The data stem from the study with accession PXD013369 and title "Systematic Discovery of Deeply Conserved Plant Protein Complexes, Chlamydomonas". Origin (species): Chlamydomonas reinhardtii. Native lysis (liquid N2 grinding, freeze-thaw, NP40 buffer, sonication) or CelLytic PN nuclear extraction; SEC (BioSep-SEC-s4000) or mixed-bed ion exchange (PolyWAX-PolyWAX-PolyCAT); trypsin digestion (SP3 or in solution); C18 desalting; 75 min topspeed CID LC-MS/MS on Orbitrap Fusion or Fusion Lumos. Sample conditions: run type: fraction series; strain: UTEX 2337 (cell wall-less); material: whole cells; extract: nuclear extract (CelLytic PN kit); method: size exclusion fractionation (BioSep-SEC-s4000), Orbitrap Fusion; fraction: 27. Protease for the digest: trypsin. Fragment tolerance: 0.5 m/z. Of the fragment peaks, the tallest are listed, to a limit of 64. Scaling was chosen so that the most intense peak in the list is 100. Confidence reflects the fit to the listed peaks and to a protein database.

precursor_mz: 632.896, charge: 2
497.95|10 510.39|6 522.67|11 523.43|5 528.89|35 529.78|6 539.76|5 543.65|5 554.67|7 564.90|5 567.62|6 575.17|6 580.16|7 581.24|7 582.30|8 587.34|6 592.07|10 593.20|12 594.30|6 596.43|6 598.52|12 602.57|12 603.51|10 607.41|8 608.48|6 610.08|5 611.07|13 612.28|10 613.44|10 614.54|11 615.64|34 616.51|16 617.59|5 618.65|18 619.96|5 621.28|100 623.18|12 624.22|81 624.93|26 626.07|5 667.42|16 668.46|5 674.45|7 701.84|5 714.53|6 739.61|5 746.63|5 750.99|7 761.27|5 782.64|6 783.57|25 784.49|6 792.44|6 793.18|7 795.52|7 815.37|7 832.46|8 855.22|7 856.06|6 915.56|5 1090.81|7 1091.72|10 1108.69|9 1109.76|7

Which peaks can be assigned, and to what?
667.42,y6
795.52,y7 +K
1108.69,y10 +TVL
598.52,b5
792.44,b7 +PP
1091.72,y10-NH3
624.22,precursor-H2O²⁺
668.46,y6 isotope
1109.76,y10 isotope

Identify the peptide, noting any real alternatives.
RTVLKPPQVAR (firm)

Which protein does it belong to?
Eukaryotic translation initiation factor 2 subunit beta (CHLRE_12g531550v5, A0A2K3D4U8), residues 145 to 155.